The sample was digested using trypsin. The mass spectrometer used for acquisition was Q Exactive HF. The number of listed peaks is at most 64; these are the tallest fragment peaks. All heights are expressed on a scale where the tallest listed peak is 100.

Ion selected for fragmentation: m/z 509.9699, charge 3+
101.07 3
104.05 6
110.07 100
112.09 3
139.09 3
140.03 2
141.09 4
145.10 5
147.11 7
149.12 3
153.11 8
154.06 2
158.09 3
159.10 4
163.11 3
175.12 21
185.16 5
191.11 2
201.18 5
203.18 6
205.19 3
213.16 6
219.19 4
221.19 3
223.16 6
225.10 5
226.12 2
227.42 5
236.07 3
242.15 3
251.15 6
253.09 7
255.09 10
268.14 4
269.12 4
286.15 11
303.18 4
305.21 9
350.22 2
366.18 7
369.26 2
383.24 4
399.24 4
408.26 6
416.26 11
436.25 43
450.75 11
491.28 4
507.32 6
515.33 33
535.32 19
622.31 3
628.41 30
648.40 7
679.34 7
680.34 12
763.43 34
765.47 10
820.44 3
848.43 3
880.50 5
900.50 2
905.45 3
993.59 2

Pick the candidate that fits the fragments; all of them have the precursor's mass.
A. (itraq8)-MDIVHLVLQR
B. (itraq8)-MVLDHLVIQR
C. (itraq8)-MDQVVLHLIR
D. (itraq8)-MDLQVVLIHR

B
Count the b and y ions that match: 11 for A, 15 for B, 3 for C and 2 for D.

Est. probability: 0.99
Ion assignments: [(101.07, "Imm-Q"), (104.05, "Imm-M"), (110.07, "Imm-H"), (112.09, "Imm-R-17"), (158.09, "y1-17"), (175.12, "y1"), (185.16, "int. VL-28"), (213.16, "int. VL"), (223.16, "int. HL-28"), (225.10, "int. DH-28"), (242.15, "int. IQ"), (251.15, "int. HL"), (253.09, "int. DH"), (286.15, "y2-17"), (303.18, "y2"), (350.22, "int. HLV"), (366.18, "int. LDH"), (383.24, "y6^2"), (399.24, "y3-17"), (408.26, "a1"), (416.26, "y3"), (436.25, "b1"), (450.75, "b5^2"), (507.32, "a2"), (515.33, "y4"), (535.32, "b2"), (628.41, "y5"), (648.40, "b3"), (763.43, "b4"), (765.47, "y6"), (880.50, "y7"), (900.50, "b5"), (993.59, "y8")]